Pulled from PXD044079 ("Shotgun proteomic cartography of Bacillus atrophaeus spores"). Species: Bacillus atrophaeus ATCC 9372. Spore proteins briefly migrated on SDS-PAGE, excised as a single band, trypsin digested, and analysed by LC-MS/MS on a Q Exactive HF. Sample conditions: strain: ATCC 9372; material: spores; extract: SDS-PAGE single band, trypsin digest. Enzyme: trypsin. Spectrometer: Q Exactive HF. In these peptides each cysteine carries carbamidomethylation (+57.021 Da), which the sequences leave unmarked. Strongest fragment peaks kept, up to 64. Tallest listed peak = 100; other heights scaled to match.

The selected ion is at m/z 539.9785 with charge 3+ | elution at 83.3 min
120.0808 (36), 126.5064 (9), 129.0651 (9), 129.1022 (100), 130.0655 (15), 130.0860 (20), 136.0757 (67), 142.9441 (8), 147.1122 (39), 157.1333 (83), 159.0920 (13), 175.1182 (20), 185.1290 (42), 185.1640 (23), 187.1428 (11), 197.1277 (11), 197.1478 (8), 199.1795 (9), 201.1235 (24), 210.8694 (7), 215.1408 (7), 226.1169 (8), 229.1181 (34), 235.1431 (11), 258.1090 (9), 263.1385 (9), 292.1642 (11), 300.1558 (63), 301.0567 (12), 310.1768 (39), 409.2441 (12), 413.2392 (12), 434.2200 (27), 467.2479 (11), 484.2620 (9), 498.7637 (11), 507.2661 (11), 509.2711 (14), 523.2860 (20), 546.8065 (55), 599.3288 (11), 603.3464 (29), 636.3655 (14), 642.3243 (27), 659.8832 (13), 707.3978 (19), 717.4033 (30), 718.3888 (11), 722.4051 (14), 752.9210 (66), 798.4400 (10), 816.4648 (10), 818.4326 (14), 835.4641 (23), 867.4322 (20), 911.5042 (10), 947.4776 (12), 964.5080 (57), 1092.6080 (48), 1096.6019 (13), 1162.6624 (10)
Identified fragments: y1-18 at 129.1022; y1-17 at 130.0860; imm. Y at 136.0757; y1 at 147.1122; a2 at 157.1333; b2 at 185.1290; internal DL-28 at 201.1235; internal DL at 229.1181; internal VY-28 at 235.1431; internal EQ at 258.1090; internal VY at 263.1385; y2-18 at 292.1642; b3 at 300.1558; y2 at 310.1768; y3 at 409.2441; b4 at 413.2392; y4 at 523.2860; y9(2+) at 546.8065; y10(2+) at 603.3464; y5 at 636.3655; y11(2+) at 659.8832; y6 at 707.3978; y12(2+) at 717.4033; y13(2+) at 752.9210; y7-17 at 818.4326; y7 at 835.4641; b8 at 911.5042; y8-17 at 947.4776; y8 at 964.5080; y9 at 1092.6080
Top candidate: IADLIKEQALNVYK [99%]
Modified residues: none; Calculated mass: 1616.9138 Da; Precursor error: -0.1 ppm; Backbone bonds with an ion: 13 of 13; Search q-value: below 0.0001; Protein: DEAD-box ATP-dependent RNA helicase CshB (cshB, A0ABN3ZFP7); Organism: Bacillus atrophaeus